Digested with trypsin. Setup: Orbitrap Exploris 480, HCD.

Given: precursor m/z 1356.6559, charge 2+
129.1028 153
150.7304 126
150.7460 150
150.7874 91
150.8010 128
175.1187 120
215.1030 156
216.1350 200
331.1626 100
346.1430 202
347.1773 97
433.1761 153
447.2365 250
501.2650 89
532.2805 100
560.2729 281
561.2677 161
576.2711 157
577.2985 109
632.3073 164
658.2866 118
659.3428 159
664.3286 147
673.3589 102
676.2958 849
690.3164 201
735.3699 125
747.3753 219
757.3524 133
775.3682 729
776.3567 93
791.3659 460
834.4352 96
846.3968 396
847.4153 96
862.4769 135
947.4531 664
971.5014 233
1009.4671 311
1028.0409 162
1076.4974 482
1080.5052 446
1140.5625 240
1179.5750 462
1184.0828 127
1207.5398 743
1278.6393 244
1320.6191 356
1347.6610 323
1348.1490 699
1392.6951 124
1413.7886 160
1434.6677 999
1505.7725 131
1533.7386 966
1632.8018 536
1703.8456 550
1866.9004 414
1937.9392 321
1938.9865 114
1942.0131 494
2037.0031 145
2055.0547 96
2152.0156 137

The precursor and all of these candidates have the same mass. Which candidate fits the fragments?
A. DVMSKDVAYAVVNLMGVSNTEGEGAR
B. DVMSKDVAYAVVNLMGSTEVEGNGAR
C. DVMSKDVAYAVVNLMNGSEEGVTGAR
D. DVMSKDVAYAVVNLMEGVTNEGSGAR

D, peptide DVMSKDVAYAVVNLMEGVTNEGSGAR.

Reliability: 99%
Peak annotations: 175.1187 [y1], 215.1030 [b2], 216.1350 [SK internal], 331.1626 [SKD internal], 346.1430 [b3], 347.1773 [MSK internal], 433.1761 [b4], 447.2365 [y5], 561.2677 [b5], 576.2711 [y6], 658.2866 [b6-H2O], 676.2958 [b6], 690.3164 [y7], 747.3753 [a7], 757.3524 [b7-H2O], 775.3682 [b7], 791.3659 [y8], 846.3968 [b8], 947.4531 [y10], 1009.4671 [b9], 1076.4974 [y11], 1080.5052 [b10], 1140.5625 [y22^2], 1179.5750 [b11], 1184.0828 [y23^2], 1207.5398 [y12], 1278.6393 [b12], 1320.6191 [y13], 1347.6610 [p-H2O^2], 1348.1490 [p-NH3^2], 1392.6951 [b13], 1434.6677 [y14], 1505.7725 [b14], 1533.7386 [y15], 1632.8018 [y16], 1703.8456 [y17], 1866.9004 [y18], 1937.9392 [y19], 2037.0031 [y20], 2152.0156 [y21]